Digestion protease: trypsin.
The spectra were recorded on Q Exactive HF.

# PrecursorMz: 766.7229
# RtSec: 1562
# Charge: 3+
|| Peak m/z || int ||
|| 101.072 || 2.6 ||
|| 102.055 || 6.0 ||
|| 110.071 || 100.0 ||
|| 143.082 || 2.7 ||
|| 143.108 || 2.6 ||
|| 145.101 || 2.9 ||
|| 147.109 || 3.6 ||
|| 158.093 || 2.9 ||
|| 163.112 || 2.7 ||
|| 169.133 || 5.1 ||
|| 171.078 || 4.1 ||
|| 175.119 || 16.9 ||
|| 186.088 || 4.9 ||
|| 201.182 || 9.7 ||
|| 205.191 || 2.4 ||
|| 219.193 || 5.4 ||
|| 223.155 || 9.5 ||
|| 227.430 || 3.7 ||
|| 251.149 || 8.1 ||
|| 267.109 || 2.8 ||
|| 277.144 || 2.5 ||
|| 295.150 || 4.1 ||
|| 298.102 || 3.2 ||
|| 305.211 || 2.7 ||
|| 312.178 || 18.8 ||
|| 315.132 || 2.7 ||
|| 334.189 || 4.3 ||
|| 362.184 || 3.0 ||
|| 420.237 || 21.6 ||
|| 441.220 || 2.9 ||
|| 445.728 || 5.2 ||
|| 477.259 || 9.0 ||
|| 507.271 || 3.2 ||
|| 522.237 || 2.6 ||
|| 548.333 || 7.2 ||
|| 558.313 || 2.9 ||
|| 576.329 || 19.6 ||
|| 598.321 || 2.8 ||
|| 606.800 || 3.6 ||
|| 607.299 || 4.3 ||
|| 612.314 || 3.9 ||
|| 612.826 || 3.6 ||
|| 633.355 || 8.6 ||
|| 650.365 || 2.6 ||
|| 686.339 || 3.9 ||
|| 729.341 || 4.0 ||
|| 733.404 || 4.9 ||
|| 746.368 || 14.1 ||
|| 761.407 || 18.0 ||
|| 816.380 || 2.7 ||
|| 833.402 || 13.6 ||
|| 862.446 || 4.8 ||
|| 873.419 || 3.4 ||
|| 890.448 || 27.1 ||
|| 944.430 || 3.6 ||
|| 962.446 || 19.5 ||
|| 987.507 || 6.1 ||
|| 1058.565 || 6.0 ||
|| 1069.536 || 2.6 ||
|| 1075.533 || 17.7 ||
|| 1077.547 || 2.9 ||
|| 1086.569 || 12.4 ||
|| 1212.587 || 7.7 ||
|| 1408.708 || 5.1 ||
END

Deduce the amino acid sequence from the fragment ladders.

With a charge of 3+, the precursor at m/z 766.7229 amounts to 2297.147 Da as a neutral molecule.

Here is the y series, read from the C-terminus and starting from water plus a proton (19.018):
y1 175.119: +156.101 = R
y2 312.178: +137.059 = H
y3 441.220: +129.042 = E
y? 746.368: +305.148 = a gap, left open
y? 833.402: +87.034 = S
y? 962.446: +129.044 = E
y? 1075.533: +113.087 = L/I
y? 1212.587: +137.054 = H
y? 1408.708: +196.121 = a gap that fits P + V (order open)
MH+ minus the last y ion: 889.45 = a gap, left open

Reading from the N-terminal end, the b series starts at a proton (1.007):
b1 420.237: +419.230 = D with the terminal +304.21
b2 477.259: +57.022 = G
b3 576.329: +99.070 = V
b4 633.355: +57.026 = G
b5 761.407: +128.052 = Q
b6 890.448: +129.041 = E
b7 987.507: +97.059 = P
b8 1086.569: +99.062 = V

Together the steps give [+304.2054]-DGVGQEPVHLES[305.148]EHR, with each open stretch written as its mass. L = Leu or Ile.

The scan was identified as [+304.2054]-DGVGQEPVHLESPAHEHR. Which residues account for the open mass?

PAH weighs 305.149, for the gap of 305.148.
Total: 2297.146 Da calculated, 2297.147 Da from the precursor.

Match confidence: very high
Annotation:
| m/z | ion |
|---|---|
| 110.071 | imm H |
| 890.448 | b6 |
| 420.237 | b1 |
| 576.329 | b3 |
| 962.446 | y8 |
| 312.178 | y2 |
| 761.407 | b5 |
| 1075.533 | y9 |
| 175.119 | y1 |
| 746.368 | y6 |
| 833.402 | y7 |
| 1086.569 | b8 |
| 223.155 | int. HL-CO |
| 477.259 | b2 |
| 633.355 | b4 |
| 251.149 | int. HL |
| 1212.587 | y10 |
| 548.333 | a3 |
| 987.507 | b7 |
| 102.055 | imm E |
| 1408.708 | y12 |
| 186.088 | int. GQ |
| 334.189 | int. PVH |
| 607.299 | y10++ 13C |
| 295.150 | y2-NH3 |
| 729.341 | y6-NH3 |
| 612.314 | b9++ |
| 944.430 | y8-H2O |
| 606.800 | y10++ |
| 873.419 | b6-NH3 |
| 441.220 | y3 |
| 558.313 | b3-H2O |
| 158.093 | y1-NH3 |
| 267.109 | int. HE |
| 816.380 | y7-NH3 |
| 315.132 | int. GQE |
| 305.211 | tag ion |
| 1069.536 | b8-NH3 |
| 101.072 | imm Q |